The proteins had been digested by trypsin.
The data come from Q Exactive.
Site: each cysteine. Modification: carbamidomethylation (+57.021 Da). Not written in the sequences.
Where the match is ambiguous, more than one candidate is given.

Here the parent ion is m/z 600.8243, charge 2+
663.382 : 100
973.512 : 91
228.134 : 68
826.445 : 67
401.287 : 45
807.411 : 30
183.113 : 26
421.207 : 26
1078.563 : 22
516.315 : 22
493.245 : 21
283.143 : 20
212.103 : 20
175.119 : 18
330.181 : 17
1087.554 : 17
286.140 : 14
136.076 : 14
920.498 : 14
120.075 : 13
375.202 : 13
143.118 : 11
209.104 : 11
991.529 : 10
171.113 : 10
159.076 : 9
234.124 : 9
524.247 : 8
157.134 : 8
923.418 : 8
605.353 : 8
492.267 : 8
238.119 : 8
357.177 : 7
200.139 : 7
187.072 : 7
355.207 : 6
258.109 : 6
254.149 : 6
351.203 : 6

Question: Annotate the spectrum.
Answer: 175.119 = y(1), 401.287 = y(3), 516.315 = y(4), 663.382 = y(5), 826.445 = y(6), 973.512 = y(7), 1087.554 = y(8), 228.134 = b(2), 375.202 = b(3), 200.139 = a(2), 136.076 = Y immonium

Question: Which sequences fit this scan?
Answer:
1. LNFYFDLLR	very high, 99%
Another precursor seems to contribute: VADALTNAVAHVDDMPNALSALSDLHAHK (5+, m/z 600.10): 171.113 = b(2), 286.140 = b(3), 355.207 = y(3), 357.177 = b(4), 492.267 = y(4), 605.353 = y(5), 807.411 = y(7), 920.498 = y(8), 991.529 = y(9), 1078.563 = y(10)